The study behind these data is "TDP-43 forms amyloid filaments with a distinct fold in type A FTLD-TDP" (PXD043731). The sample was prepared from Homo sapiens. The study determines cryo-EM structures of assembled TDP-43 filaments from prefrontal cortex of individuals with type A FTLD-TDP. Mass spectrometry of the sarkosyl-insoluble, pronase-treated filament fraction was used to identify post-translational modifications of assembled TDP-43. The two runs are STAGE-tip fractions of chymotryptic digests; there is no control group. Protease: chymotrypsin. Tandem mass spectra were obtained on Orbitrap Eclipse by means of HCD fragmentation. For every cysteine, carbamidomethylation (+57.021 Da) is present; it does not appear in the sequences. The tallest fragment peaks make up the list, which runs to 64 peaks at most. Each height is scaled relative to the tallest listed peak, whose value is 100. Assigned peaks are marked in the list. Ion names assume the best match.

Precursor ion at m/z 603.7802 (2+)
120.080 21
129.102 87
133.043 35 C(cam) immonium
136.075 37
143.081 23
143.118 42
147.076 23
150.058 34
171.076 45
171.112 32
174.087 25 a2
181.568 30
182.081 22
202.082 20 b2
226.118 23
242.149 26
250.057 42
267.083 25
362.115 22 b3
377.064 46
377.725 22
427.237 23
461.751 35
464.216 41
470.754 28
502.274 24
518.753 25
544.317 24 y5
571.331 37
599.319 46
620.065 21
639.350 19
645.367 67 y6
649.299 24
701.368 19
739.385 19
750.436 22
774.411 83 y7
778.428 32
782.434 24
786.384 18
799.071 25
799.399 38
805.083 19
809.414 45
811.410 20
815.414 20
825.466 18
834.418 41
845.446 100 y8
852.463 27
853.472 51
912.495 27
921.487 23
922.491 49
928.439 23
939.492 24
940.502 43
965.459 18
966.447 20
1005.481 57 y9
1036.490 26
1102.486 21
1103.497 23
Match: NSCAETNAARL - firm, 99%
Modified residues: only the fixed ones | Calculated monoisotopic mass: 1205.5459 Da | Precursor mass error: -0.0 ppm | Share of listed intensity explained: 21% | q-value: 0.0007 | Protein match: Carnitine O-acetyltransferase (CRAT, P43155)